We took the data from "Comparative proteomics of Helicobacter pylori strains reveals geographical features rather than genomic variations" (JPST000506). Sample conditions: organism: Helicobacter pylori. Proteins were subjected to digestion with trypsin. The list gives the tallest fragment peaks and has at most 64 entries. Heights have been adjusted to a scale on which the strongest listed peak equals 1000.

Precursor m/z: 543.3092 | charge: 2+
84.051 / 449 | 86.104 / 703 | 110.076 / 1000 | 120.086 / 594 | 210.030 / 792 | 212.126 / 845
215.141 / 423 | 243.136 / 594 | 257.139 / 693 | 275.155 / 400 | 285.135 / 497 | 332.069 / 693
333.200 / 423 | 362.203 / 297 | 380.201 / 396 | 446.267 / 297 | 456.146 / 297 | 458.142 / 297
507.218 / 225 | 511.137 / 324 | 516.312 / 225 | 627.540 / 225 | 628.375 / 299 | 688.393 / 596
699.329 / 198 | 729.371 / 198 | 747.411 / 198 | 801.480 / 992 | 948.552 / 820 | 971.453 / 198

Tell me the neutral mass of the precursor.
Subtract 1.00728 from the m/z and multiply the result by 2: 1084.604 Da.

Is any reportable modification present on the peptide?
Negative.

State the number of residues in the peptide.
9 residues in total.

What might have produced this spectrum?
HFILEITGR
How sure: secure

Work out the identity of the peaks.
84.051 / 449 ? | 86.104 / 703 ? | 110.076 / 1000 ? | 120.086 / 594 ? | 210.030 / 792 ? | 212.126 / 845 ?
215.141 / 423 ? | 243.136 / 594 ? | 257.139 / 693 a2 | 275.155 / 400 ? | 285.135 / 497 b2 | 332.069 / 693 ?
333.200 / 423 ? | 362.203 / 297 ? | 380.201 / 396 b3-H2O | 446.267 / 297 y4 | 456.146 / 297 ? | 458.142 / 297 ?
507.218 / 225 ? | 511.137 / 324 ? | 516.312 / 225 ? | 627.540 / 225 ? | 628.375 / 299 ? | 688.393 / 596 y6
699.329 / 198 ? | 729.371 / 198 ? | 747.411 / 198 ? | 801.480 / 992 y7 | 948.552 / 820 y8 | 971.453 / 198 ?

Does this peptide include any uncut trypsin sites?
Missed cleavages: none.

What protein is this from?
Pyrroline-5-carboxylate reductase (proC, A0ABD7CE25, Helicobacter pylori), residues 27 to 35.

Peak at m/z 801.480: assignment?
m/z 801.480, ion y7, the last 7 residues (ILEITGR), charge 1+.